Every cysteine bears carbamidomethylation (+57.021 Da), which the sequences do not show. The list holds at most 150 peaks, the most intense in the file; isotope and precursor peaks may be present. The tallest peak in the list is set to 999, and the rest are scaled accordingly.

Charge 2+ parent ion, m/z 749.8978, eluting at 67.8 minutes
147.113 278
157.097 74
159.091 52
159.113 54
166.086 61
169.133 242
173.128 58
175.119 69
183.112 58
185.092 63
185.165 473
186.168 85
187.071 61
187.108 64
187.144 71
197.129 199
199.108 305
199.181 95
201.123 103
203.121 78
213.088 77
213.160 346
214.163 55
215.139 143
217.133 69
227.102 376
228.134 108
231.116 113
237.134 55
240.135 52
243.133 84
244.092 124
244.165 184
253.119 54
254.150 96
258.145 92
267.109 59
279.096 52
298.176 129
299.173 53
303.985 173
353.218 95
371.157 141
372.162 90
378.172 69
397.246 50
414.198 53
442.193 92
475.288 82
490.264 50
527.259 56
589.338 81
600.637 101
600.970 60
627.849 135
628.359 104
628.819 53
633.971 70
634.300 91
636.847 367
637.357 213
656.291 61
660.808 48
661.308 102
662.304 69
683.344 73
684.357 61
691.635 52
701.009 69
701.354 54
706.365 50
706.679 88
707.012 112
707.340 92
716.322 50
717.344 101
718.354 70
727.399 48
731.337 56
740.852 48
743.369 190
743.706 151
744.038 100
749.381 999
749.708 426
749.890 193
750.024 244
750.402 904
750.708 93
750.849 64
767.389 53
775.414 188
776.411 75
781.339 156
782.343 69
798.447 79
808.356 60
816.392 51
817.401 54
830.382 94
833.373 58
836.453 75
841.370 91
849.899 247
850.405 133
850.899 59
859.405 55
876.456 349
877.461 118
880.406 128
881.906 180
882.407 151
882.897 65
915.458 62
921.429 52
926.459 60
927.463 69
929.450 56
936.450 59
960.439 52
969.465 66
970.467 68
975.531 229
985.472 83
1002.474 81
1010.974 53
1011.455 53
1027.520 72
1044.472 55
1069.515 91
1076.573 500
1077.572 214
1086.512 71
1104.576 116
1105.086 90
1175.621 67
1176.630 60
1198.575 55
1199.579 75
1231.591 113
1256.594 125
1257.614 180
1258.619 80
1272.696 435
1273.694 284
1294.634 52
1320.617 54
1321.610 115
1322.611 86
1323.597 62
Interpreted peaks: 147.113 = y1, 475.288 = y5, 775.414 = y7, 876.456 = y8, 975.531 = y9, 1076.573 = y10, 1272.696 = y12, 636.847 = y12(2+), 227.102 = b2, 627.849 = y12-H2O(2+), 199.108 = a2, 298.176 = PVT internal, 397.246 = PVTV internal, 159.091 = W immonium, 776.411 = y7 M+1, 877.461 = y8 M+1, 1077.572 = y10 M+1, 1273.694 = y12 M+1
Possible peptides: {"PEPVTVTWNSGALK": "very strong, 99%"}
PTMs: none | Molecular formula: C68H107N17O21 | Theoretical neutral mass: 1497.7827 Da | Error: -1.1 ppm | Cleavages seen: 7 of 13 | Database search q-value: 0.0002 | Neutral mass: 1497.781 Da | Order not shown by the fragments: P1-E2, P3-V4, W8-N9, S10-L13
Further peaks fit a co-eluting peptide: INASM[+15.9949]NGHLPFAVVGSM[+15.9949]DEVK (3+), giving 228.134 = b2, 299.173 = b3, 781.339 = y7, 880.406 = y8, 1198.575 = b11, 1294.634 = y12

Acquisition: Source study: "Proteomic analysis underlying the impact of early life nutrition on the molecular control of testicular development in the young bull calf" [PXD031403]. The sample derives from Bos taurus. The sample: material: testes parenchyma. Protein cleavage by trypsin. Precursors were fragmented using HCD; instrument: Q Exactive.